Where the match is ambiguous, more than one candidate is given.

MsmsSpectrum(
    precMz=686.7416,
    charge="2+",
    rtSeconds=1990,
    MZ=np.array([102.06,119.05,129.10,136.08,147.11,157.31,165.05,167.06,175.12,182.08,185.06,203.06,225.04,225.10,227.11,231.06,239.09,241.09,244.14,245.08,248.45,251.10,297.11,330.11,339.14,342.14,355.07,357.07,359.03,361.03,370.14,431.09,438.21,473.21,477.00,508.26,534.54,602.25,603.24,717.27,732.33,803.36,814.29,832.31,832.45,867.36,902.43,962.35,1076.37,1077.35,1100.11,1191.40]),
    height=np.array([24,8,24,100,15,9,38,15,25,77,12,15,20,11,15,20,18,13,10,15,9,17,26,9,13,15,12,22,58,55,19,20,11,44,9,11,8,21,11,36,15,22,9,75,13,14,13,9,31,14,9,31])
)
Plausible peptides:
1) SRNDEDDEDDY (prob. 99%)
PTMs: none | Chemical formula: C52H73N15O29 | Calculated mass: 1371.4699 Da | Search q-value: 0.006 | Residues the ladder does not order: S1-R2, N3-D4, E8-D9
What each peak is: {"imm. E": 102.06, "imm. Y": 136.08, "y1": 182.08, "int. DD-CO": 203.06, "b2-NH3": 227.11, "int. DD": 231.06, "b2": 244.14, "int. DE": 245.08, "y2": 297.11, "b4": 473.21, "b5": 602.25, "b6": 717.27, "b7-H2O": 814.29, "b7": 832.31, "b9": 1076.37, "b10": 1191.40}

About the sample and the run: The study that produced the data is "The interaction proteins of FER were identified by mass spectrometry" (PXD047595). In terms of species, the sample is from Arabidopsis thaliana. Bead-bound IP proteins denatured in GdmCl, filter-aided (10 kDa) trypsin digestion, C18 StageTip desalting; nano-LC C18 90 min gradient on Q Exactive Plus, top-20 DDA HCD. The sample: genotype: FER-GFP transgenic; treatment: FER-GFP pull-down. The enzyme used for digestion was trypsin. The mass spectrometer used was Q Exactive Plus, with HCD as the fragmentation method.